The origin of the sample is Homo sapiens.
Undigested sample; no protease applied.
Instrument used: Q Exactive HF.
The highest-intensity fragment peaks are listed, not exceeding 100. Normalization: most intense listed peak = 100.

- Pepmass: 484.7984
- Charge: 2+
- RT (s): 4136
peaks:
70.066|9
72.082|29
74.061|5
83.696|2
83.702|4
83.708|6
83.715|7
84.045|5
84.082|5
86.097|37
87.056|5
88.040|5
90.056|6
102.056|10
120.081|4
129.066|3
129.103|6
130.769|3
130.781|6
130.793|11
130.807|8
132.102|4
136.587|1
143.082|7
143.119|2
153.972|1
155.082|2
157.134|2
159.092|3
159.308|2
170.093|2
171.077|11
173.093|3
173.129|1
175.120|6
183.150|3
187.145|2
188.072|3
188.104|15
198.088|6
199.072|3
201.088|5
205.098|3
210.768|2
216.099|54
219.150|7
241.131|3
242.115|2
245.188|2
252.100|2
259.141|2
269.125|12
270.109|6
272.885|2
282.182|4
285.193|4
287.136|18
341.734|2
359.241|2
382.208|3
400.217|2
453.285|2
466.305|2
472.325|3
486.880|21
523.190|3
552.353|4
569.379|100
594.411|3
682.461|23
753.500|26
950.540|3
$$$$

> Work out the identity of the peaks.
[(70.066, "imm. P"), (74.061, "imm. T"), (86.097, "imm. L/I"), (87.056, "a1"), (155.082, "TA-H2O internal"), (173.093, "TA internal"), (175.120, "y1"), (188.104, "a2"), (198.088, "b2-H2O"), (199.072, "b2-NH3"), (216.099, "b2"), (259.141, "a3"), (269.125, "b3-H2O"), (270.109, "b3-NH3"), (282.182, "ALP internal"), (285.193, "y5^2"), (287.136, "b3"), (341.734, "y6^2"), (359.241, "y3"), (382.208, "b4-H2O"), (400.217, "b4"), (472.325, "y4"), (552.353, "y5-NH3"), (569.379, "y5"), (682.461, "y6"), (753.500, "y7")]

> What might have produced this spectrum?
{"NTALPLALR": 0.99}

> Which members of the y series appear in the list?
y1, y3, y4, y5, y6 and y7.